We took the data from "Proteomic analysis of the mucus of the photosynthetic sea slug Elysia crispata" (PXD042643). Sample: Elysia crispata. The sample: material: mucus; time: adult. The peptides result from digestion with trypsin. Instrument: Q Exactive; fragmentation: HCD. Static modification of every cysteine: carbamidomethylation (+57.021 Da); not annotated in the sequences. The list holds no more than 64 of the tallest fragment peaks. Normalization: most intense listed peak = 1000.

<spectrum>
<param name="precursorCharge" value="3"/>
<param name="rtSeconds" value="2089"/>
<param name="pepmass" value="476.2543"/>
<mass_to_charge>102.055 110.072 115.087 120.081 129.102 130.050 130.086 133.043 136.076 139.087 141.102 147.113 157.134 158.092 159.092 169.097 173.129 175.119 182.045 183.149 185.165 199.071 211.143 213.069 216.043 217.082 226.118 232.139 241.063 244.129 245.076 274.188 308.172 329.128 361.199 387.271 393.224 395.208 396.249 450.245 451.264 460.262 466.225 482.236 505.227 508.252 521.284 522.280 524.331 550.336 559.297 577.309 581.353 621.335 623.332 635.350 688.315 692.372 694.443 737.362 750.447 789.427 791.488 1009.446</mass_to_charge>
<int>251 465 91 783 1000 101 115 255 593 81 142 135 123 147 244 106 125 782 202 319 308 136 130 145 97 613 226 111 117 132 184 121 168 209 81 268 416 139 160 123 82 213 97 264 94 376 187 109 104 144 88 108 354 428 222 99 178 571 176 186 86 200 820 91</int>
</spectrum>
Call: GIHPTAISEAFQR, firm
Modified residues: none; Calculated monoisotopic mass: 1425.7365 Da; Matched intensity: 22%; Bonds covered: 6 of 12; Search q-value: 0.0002; Protein: T-complex protein 1 subunit delta (RRG08_002631, A0AAE0Y5A4); Residues whose order the peaks leave open: G1-H3, P4-A6, S8-E9, F11-Q12
Assigned peaks:
* 175.119 = y1
* 450.245 = y3
* 521.284 = y4
* 737.362 = y6
* 308.172 = b3
* 577.309 = b6
* 158.092 = y1-NH3
* 559.297 = b6-H2O
* 102.055 = immonium E
* 110.072 = immonium H
* 120.081 = immonium F